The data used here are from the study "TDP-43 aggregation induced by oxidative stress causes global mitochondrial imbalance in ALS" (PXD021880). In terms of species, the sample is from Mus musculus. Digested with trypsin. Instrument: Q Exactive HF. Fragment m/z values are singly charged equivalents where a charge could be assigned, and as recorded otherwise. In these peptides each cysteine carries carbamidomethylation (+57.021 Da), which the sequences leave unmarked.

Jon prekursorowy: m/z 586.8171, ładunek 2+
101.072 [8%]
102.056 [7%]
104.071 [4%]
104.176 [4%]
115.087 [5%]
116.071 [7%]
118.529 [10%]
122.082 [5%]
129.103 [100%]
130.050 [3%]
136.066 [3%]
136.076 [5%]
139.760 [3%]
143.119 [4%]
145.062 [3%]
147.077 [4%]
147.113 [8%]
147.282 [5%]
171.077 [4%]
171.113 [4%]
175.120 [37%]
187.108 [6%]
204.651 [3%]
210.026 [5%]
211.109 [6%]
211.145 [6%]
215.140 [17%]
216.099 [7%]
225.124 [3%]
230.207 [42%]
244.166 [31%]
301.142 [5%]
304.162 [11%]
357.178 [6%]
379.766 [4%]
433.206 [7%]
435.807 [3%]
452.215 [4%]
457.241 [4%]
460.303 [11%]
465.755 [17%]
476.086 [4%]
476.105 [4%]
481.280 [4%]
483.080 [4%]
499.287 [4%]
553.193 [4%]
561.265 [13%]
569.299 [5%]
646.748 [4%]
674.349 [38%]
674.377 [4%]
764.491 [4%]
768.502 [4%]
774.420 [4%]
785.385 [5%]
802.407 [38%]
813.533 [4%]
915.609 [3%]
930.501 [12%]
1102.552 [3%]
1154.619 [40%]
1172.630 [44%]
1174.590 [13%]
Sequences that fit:
  ELKQLQEER, probability 0.70
  ELKQIQEER, probability 0.30
Leucine and isoleucine cannot be told apart here.
Fragment annotation for the first candidate: imm. Q (101.072), a1 (102.056), y1 (175.120), a2 (215.140), b2-H2O (225.124), y2 (304.162), y3 (433.206), y7-NH3++ (457.241), y7++ (465.755), b4-H2O (481.280), b4 (499.287), y4 (561.265), y5 (674.349), y6-NH3 (785.385), y6 (802.407), y7 (930.501), p (1172.630)